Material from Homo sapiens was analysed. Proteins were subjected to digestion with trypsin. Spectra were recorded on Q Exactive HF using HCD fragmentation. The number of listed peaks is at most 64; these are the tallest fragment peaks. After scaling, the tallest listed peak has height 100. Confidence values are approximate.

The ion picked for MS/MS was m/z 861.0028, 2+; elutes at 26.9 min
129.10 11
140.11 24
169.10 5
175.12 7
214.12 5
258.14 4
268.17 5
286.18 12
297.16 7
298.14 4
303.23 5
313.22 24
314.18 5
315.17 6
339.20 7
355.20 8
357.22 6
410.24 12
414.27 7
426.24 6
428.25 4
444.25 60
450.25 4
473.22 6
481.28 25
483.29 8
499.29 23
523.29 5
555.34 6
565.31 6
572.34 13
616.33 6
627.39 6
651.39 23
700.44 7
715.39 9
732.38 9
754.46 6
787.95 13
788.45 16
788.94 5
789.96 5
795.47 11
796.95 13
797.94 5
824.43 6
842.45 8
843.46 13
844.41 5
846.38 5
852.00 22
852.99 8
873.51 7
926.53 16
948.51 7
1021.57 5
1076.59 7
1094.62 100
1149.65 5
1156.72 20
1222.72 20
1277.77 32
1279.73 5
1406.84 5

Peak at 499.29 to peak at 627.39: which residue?
It works out to 128.10, which fits lysine (K) (residue mass 128.09).

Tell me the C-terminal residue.
The residue is lysine (K).

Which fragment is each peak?
y4 444.25, y5 572.34, y6 700.44, y8 926.53, y10 1094.62, y11 1222.72, y12 1406.84, y13^2 754.46, y14^2 789.96, b3 214.12, b4 315.17, b5 499.29, b6 627.39, b8 795.47, b10 1021.57, b11 1149.65, b12 1277.77, b15^2 787.95, y1-H2O 129.10, y2-H2O 258.14, y4-H2O 426.24, b4-H2O 297.16, b5-H2O 481.28, prec-H2O^2 852.00, internal PA 169.10, internal TK(prop)-H2O 268.17, internal TK(prop) 286.18, internal APE 298.14, internal K(prop)K 313.22, internal ATK(prop)-H2O 339.20, internal PEK 355.20, internal ATK(prop) 357.22, internal TK(prop)K 414.27, internal AATK(prop) 428.25, internal PEKK 483.29, internal PAPEK 523.29, internal PAPEKK 651.39, b15^2 iso1 788.45

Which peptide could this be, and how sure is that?
AAATK(prop)KPAPEKKPAEK
Confidence: 90%